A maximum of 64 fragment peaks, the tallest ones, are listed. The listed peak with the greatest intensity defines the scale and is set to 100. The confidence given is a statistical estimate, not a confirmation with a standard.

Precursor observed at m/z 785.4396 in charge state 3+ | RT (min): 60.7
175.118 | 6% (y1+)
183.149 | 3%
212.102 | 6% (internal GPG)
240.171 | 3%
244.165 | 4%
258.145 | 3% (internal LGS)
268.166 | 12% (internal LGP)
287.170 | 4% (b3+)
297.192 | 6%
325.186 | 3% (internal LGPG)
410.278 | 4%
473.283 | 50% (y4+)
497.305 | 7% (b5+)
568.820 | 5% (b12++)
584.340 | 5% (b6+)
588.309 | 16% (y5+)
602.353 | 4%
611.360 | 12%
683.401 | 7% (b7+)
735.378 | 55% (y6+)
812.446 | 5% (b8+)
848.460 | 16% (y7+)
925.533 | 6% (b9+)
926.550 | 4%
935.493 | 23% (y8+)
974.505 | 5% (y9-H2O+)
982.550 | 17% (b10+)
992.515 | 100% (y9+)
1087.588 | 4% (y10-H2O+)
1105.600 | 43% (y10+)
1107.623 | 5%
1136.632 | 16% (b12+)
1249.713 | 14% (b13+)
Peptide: TGKPLSVELGPGILGSIFDGIQR, 99%
Mods: none
Chemical formula: C106H176N28O32
Precursor error: -1.5 ppm
Intensity explained: 91%
Backbone bonds with an ion: 16 of 22
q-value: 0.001
Source protein: H(+)-transporting two-sector ATPase (NEZAVI_LOCUS10149, A0A9P0HFF8)
Order not fixed by the main ion series: T1-K3, P4-L5, P11-G12, G20-Q22

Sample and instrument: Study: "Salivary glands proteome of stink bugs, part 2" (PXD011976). Sampled organism(s): Nezara viridula. Conditions of this sample: material: salivary glands; sex and stage: mature female; extract: soluble protein extract, trypsin digest. The protein sample was treated with trypsin for digestion. Acquired on Q Exactive Plus.